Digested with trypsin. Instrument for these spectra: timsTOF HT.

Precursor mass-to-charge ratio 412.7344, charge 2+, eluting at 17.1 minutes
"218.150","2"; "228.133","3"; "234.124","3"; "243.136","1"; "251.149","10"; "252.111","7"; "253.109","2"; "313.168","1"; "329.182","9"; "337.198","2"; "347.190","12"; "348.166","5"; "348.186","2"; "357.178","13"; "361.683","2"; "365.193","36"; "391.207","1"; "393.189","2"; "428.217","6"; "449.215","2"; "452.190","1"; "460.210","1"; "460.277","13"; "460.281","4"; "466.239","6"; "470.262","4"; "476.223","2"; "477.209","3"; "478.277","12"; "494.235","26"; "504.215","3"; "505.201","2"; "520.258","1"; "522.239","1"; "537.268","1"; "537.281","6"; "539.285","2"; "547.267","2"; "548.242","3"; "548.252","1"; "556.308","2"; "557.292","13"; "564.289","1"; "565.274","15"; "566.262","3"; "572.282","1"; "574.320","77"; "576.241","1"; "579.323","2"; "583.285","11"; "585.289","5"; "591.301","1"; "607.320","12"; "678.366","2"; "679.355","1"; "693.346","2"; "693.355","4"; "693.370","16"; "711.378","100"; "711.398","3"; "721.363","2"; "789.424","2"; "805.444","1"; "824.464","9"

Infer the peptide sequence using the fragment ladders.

The precursor has m/z 412.7344 and charge 2+, which gives a neutral mass of 823.454 Da.

In the y series, reading runs from the C-terminus and begins at water plus a proton (19.018):
y2 218.150: +199.132 = maybe A + K; order not shown
y3 347.190: +129.040 = E
y4 460.277: +113.087 = L/I
y5 574.320: +114.043 = N
y6 711.378: +137.058 = H
Whole peptide (MH+) minus the last y ion: 113.08 = L/I

Reading the b ions from the N-terminus, with a proton (1.007) as the start:
b2 251.149: +250.142 = maybe H + L/I; order not shown
b3 365.193: +114.044 = N
b4 478.277: +113.084 = L/I
b5 607.320: +129.043 = E
How far from the last b ion to MH+ minus water? 199.13 = maybe A + K; order not shown

Partial sequence: LHNLE(199.132 Da). Leu and Ile weigh the same, so both are written L.

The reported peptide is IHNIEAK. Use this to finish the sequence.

199.132: AK, 199.132 by calculation
Peptide mass: 823.455 Da (calculated).

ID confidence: 99%
Identified fragments:
mz,ion
218.150,y_2
228.133,int(NI)
243.136,int(IE)
251.149,b_2
252.111,int(HN)
329.182,y_3-H2O
337.198,a_3
347.190,y_3
348.166,b_3-NH3
357.178,int(NIE)
365.193,b_3
428.217,int(NIEA)
460.277,y_4
478.277,b_4
494.235,int(HNIE)
556.308,y_5-H2O
557.292,y_5-NH3
574.320,y_5
579.323,a_5
607.320,b_5
693.370,y_6-H2O
711.378,y_6
824.464,precursor